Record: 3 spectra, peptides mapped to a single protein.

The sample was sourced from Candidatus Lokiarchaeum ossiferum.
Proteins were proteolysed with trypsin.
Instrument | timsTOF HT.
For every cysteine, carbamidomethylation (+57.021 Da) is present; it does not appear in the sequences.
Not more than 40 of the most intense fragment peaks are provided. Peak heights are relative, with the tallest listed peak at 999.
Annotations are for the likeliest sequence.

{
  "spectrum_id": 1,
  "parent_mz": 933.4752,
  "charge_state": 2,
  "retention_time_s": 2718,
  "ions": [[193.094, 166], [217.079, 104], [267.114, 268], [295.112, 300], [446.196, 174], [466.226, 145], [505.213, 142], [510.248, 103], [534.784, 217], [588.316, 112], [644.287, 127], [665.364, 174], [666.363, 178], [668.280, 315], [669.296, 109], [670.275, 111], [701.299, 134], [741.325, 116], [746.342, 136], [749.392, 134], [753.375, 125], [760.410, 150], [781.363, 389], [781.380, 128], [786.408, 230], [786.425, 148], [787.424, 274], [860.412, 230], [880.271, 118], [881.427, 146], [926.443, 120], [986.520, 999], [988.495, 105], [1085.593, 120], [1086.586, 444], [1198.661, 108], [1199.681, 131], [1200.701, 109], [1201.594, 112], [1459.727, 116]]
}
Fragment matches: 760.410 y6+ | 986.520 y8+ | 1085.593 y9+ | 1198.661 y10+ | 665.364 y11++ | 786.425 y13++ | 295.112 b2+ | 668.280 b5+ | 781.363 b6+ | 860.412 b14++ | 534.784 y9-NH3++ | 267.114 a2+
Best hit: MYIEMIVPEQKEEVK [very strong, 99%]

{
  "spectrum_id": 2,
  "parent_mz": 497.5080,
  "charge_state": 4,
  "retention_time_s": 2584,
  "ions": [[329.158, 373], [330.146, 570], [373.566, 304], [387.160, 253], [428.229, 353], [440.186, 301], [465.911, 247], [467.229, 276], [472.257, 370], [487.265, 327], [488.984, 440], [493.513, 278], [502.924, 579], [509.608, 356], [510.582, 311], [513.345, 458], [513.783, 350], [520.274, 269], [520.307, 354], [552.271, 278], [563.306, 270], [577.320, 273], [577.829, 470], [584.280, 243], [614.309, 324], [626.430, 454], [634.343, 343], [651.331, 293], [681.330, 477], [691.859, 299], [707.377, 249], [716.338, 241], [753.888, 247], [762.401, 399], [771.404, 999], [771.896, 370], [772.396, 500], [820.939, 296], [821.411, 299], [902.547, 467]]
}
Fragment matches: 513.345 y4+ | 626.430 y5+ | 902.547 y7+ | 520.307 y8++ | 577.320 y9++ | 771.404 y12++ | 820.939 y13++ | 614.309 b15+++ | 634.343 y10-NH3++ | 762.401 y12-H2O++ | 329.158 b3-H2O+ | 330.146 b3-NH3+ | 428.229 b4-H2O+
Best hit: QAFVEQMNHEFIRPLK [very strong, 99%]

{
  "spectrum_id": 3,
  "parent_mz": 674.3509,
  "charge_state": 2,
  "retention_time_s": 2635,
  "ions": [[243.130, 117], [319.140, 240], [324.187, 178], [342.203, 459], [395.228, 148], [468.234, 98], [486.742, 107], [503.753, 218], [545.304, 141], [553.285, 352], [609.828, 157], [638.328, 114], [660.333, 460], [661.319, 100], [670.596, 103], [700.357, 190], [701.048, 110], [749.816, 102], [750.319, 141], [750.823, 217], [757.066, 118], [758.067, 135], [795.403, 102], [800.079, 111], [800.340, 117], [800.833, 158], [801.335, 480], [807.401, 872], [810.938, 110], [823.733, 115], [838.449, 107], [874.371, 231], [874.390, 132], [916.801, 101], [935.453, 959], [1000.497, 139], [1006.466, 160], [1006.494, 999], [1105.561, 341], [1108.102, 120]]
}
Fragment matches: 545.304 y4+ | 660.333 y5+ | 807.401 y6+ | 935.453 y7+ | 468.234 y7++ | 1006.494 y8+ | 503.753 y8++ | 1105.561 y9+ | 553.285 y9++ | 609.828 y10++ | 243.130 b2+ | 342.203 b3+ | 324.187 b3-H2O+ | 395.228 b4-H2O+
Best hit: ELVAQFDQLER [very strong, 99%]

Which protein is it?
BAR domain-containing protein (NEF87_003839, A0ABY6HYC5).

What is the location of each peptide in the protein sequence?
ELVAQFDQLER (99-109), MYIEMIVPEQKEEVK (207-221), QAFVEQMNHEFIRPLK (310-325).

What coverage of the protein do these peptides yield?
Coverage = 42/451 residues = 9%.